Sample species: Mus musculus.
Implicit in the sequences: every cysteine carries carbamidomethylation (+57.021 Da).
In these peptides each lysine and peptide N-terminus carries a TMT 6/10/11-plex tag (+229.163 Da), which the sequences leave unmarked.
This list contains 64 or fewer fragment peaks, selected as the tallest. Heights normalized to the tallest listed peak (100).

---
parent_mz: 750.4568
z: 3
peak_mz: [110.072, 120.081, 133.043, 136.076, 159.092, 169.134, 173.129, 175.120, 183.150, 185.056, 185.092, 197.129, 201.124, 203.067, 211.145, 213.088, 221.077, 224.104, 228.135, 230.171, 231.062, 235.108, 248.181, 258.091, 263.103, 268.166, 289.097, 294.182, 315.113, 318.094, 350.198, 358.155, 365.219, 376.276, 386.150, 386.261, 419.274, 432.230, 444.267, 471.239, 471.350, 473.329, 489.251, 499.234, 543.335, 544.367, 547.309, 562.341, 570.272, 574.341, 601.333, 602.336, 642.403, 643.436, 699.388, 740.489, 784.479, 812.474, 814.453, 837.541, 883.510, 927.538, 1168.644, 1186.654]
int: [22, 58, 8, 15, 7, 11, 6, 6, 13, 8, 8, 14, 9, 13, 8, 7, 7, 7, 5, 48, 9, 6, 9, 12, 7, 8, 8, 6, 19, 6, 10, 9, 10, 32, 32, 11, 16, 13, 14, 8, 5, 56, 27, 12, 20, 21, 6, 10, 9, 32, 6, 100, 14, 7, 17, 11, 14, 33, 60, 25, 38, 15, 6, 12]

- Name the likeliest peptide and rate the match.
  VDVVGN(deam)ITTGLIPPVAPK - 99%

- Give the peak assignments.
  814.45 b6, 473.33 y2, 230.17 whole tag, 376.28 y1, 837.54 y6, 544.37 y3, 543.34 b3, 419.27 y6(2+), 927.54 b7, 444.27 b2, 642.40 b4, 1186.65 b10, 740.49 y5, 365.22 internal PPVA, 268.17 internal PVA, 643.44 y4, 294.18 internal PPV, 1168.64 b10-H2O

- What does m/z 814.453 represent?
  The peak at m/z 814.453 is assigned to b6, which represents the first 6 residues (VDVVGN), charge 1+.

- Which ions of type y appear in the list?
  y1, y2, y3, y4, y5 and y6.

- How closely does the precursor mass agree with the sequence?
  Error +1.7 ppm vs. calculated m/z 750.4555.

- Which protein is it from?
  Solute carrier family 26 member 6 (Slc26a6, Q8CIW6), residues 321 to 338.